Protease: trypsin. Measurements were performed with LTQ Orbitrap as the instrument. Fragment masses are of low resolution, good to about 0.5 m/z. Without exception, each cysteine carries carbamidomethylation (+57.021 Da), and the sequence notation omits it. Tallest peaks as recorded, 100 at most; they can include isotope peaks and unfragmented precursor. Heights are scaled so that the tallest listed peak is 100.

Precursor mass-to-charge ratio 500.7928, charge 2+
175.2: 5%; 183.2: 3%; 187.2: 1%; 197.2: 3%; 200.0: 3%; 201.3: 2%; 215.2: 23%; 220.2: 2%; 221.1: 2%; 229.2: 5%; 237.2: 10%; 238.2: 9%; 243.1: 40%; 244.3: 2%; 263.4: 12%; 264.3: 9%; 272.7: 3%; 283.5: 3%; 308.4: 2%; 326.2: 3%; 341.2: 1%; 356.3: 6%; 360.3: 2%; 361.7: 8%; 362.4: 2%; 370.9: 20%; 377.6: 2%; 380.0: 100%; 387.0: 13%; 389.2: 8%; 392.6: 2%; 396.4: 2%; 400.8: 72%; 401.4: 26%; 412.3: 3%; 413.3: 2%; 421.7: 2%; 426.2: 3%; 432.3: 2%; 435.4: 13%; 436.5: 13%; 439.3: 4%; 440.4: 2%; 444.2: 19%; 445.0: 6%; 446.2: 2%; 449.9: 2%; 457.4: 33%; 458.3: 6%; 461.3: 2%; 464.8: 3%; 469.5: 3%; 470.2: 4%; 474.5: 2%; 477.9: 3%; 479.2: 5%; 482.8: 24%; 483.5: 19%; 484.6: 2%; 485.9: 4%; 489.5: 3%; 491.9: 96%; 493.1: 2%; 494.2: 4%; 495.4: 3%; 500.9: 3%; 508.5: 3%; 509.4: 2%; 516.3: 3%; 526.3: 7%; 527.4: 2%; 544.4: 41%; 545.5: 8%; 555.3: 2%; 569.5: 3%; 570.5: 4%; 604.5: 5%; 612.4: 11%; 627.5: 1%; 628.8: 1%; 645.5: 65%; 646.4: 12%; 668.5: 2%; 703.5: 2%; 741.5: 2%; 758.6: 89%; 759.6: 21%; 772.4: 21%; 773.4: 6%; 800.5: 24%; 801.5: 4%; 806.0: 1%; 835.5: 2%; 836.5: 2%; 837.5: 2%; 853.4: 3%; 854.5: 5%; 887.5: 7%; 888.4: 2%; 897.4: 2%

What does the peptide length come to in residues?
Length: 9 residues.

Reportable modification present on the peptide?
No, none.

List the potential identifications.
IELTSPGKR
Confidence in the match: very high

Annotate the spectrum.
175.2 (y(1)), 360.3 (y(3)), 457.4 (y(4)), 544.4 (y(5)), 645.5 (y(6)), 758.6 (y(7)), 380.0 (y(7) 2+), 243.1 (b(2)), 356.3 (b(3)), 370.9 (y(7)-H2O 2+), 435.4 (y(8)-H2O 2+), 215.2 (a(2)), 491.9 (prec-H2O 2+), 458.3 (y(4) isotope), 545.5 (y(5) isotope), 646.4 (y(6) isotope), 759.6 (y(7) isotope)

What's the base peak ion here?
The peak at m/z 380.0 is assigned to y(7) 2+, which represents the last 7 residues (LTSPGKR), charge 2+.

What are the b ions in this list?
b2 and b3.

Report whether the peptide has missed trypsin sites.
1 left uncut: after K8.

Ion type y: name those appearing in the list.
y1, y3, y4, y5, y6 and y7.